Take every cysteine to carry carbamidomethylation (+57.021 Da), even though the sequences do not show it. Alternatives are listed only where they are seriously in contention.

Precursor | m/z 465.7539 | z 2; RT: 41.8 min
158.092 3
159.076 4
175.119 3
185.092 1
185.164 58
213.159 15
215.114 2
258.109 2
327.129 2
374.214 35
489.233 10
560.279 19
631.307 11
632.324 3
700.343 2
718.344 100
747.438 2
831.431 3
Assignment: VISAADAAGR, probability 0.99
Modifications: none; Molecular formula: C38H67N13O14; Monoisotopic mass: 929.4930 Da; Precursor error: +0.2 ppm; Explained intensity: 97%; Peptide ends: one end was not made by the enzyme
Fragment ions: y(1)-NH3 = 158.09 | SA internal = 159.08 | y(1) = 175.12 | a(2) = 185.16 | b(2) = 213.16 | y(2)-NH3 = 215.11 | AAD internal = 258.11 | y(4) = 374.21 | y(5) = 489.23 | y(6) = 560.28 | y(7) = 631.31 | y(8)-H2O = 700.34 | y(8) = 718.34 | y(9) = 831.43

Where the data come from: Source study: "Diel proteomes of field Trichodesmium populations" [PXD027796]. Sample details: organism: Trichodesmium; material: colonies of mixed morphology; setting: open ocean surface, subtropical Atlantic; extract: SDS protein extract, tryptic digest. enzyme=trypsin. Run on Q Exactive HF.